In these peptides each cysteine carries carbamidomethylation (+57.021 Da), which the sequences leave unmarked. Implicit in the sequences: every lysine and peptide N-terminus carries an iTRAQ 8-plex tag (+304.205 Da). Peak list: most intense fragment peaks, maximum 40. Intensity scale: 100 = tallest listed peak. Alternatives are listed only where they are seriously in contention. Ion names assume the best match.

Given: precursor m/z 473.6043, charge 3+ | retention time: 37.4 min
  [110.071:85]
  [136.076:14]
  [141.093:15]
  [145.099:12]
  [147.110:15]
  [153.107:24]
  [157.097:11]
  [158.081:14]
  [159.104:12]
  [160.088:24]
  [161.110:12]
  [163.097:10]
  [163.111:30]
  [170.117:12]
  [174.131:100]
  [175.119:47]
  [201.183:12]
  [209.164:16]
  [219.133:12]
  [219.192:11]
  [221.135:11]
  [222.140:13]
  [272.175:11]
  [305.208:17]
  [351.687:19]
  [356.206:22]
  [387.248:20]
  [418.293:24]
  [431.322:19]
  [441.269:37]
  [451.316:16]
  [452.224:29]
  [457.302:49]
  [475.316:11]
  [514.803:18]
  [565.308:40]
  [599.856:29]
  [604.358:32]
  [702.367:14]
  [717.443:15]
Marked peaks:
110.071 → immonium H
457.302 → b2-H2O
175.119 → y1
565.308 → y4
604.358 → b3
452.224 → y3
418.293 → b1
351.687 → y5++
717.443 → b4
702.367 → y5
136.076 → immonium Y
475.316 → b2
Suggested sequence: IGELHIYNR (99%)
Molecular formula: C57[13C]7H103N18[15N]O17 | Theoretical neutral mass: 1417.7985 Da | Error: -5.2 ppm | Cleavages seen: 7 of 8 | Protein match: Cytosolic endo-beta-N-acetylglucosaminidase (C7M84_006969, A0A423TDK0) | Protein positions: 527-535 | Organism: Penaeus vannamei | Neutral mass: 1417.791 Da | Cleavage: one end was not made by the enzyme

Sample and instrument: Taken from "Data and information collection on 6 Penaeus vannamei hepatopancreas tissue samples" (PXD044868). The material is from Penaeus vannamei. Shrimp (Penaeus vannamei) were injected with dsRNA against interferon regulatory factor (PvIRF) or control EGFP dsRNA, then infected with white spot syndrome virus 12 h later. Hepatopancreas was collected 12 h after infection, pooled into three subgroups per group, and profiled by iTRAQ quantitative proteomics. Sample conditions: material: hepatopancreas; treatment: white spot syndrome virus infection; time: 12 h post infection. The proteins were cleaved with trypsin. The instrument was Q Exactive HF.